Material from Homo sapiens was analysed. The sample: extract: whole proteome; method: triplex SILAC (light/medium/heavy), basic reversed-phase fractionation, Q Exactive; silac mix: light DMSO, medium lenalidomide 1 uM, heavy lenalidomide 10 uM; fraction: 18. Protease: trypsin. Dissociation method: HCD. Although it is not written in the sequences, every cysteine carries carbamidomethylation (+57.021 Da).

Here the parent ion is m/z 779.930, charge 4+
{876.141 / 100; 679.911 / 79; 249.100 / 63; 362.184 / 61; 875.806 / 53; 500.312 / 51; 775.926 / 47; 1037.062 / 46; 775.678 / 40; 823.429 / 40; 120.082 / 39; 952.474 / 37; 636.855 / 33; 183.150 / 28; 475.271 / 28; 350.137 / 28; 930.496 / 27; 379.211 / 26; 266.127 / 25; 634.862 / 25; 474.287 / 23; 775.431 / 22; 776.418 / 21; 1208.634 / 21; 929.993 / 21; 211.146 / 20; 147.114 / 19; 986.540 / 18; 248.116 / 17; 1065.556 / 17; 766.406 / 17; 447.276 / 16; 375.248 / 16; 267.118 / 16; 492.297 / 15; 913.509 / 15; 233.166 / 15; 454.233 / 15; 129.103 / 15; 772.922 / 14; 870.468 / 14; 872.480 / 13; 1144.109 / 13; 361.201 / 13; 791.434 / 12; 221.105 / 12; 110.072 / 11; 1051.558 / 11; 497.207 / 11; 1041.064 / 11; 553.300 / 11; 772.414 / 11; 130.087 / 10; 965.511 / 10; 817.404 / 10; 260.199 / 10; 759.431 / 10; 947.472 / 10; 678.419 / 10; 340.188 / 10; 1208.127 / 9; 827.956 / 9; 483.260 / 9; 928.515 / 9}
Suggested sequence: QHIIPLENVTIDSIKDEGDLRNGWLIK
Certainty: 90%
Molecular formula: C139H226N38O43
Intensity explained: 62%
Bonds covered: 12 of 26
Protein's organism: Homo sapiens
Residues the ladder does not order: Q1-H2, P5-L6, E7-V9, S13-I14, K15-D19, L20-L25
Annotation:
{876.141 / 100 (y_23+++ M+1); 679.911 / 79 (unassigned); 249.100 / 63 (b_2-NH3); 362.184 / 61 (b_3-NH3); 875.806 / 53 (y_23+++); 500.312 / 51 (y_8++); 775.926 / 47 (parent-NH3++++ M+1); 1037.062 / 46 (y_18++); 775.678 / 40 (parent-NH3++++); 823.429 / 40 (unassigned); 120.082 / 39 (unassigned); 952.474 / 37 (unassigned); 636.855 / 33 (unassigned); 183.150 / 28 (int IP-CO); 475.271 / 28 (b_4-NH3); 350.137 / 28 (unassigned); 930.496 / 27 (y_16++ M+1); 379.211 / 26 (b_3); 266.127 / 25 (b_2); 634.862 / 25 (unassigned); 474.287 / 23 (b_4-H2O); 775.431 / 22 (parent-H2O++++); 776.418 / 21 (unassigned); 1208.634 / 21 (y_21++ M+1); 929.993 / 21 (y_16++); 211.146 / 20 (int IP); 147.114 / 19 (y_1); 986.540 / 18 (y_17++); 248.116 / 17 (b_2-H2O); 1065.556 / 17 (unassigned); 766.406 / 17 (unassigned); 447.276 / 16 (unassigned); 375.248 / 16 (unassigned); 267.118 / 16 (unassigned); 492.297 / 15 (b_4); 913.509 / 15 (y_24+++); 233.166 / 15 (unassigned); 454.233 / 15 (int PLEN); 129.103 / 15 (y_1-H2O); 772.922 / 14 (y_13++ M+1); 870.468 / 14 (unassigned); 872.480 / 13 (y_15++); 1144.109 / 13 (unassigned); 361.201 / 13 (b_3-H2O); 791.434 / 12 (unassigned); 221.105 / 12 (unassigned); 110.072 / 11 (immonium H); 1051.558 / 11 (unassigned); 497.207 / 11 (unassigned); 1041.064 / 11 (unassigned); 553.300 / 11 (int PLENV); 772.414 / 11 (y_13++); 130.087 / 10 (y_1-NH3); 965.511 / 10 (unassigned); 817.404 / 10 (unassigned); 260.199 / 10 (y_2); 759.431 / 10 (unassigned); 947.472 / 10 (unassigned); 678.419 / 10 (unassigned); 340.188 / 10 (int PLE); 1208.127 / 9 (y_21++); 827.956 / 9 (unassigned); 483.260 / 9 (unassigned); 928.515 / 9 (unassigned)}